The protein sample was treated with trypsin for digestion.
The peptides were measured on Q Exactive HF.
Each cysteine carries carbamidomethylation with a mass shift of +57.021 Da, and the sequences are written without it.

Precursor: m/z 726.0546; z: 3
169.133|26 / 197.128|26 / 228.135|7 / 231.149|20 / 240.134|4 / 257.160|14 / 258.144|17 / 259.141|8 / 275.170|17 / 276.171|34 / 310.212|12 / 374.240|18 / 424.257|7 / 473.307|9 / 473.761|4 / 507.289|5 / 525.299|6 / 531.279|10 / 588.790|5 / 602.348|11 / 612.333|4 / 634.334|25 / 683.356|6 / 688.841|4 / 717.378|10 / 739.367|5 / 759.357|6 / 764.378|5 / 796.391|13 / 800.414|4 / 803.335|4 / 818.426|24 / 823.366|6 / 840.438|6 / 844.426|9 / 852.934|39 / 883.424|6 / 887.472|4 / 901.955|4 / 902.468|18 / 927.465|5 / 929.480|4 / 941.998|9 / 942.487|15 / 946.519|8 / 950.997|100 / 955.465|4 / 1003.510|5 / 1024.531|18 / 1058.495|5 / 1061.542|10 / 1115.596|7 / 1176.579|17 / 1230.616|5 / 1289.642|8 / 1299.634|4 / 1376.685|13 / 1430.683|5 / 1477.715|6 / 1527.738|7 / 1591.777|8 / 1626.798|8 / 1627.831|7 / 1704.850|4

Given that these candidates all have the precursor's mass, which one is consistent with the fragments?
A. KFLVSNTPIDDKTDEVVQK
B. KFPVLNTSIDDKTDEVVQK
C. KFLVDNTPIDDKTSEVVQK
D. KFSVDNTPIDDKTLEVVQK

Pick B, KFPVLNTSIDDKTDEVVQK.

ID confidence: 99%
Peak identities: y2+ (275.17), y3+ (374.24), y4+ (473.31), y5+ (602.35), y6+ (717.38), y7+ (818.43), y8+ (946.52), y8++ (473.76), y9+ (1061.54), y9++ (531.28), y10+ (1176.58), y10++ (588.79), y11+ (1289.64), y12+ (1376.69), y12++ (688.84), y13+ (1477.72), y13++ (739.37), y14+ (1591.78), y14++ (796.39), y15+ (1704.85), y15++ (852.93), y16++ (902.47), y17++ (951.00), y17+++ (634.33), y18++ (1024.53), y18+++ (683.36), b2+ (276.17), b10+ (1115.60), b11+ (1230.62), b16++ (901.96), y2-H2O+ (257.16), y2-NH3+ (258.14), y7-H2O+ (800.41), y8-NH3+ (929.48), y15-NH3++ (844.43), y17-H2O++ (942.00), b2-NH3+ (259.14), b4-NH3++ (228.14), b17-H2O++ (942.49), internal PV-CO (169.13), internal PV (197.13), internal PVL (310.21), internal PVLN (424.26), internal PVLNT (525.30), internal PVLNTS (612.33)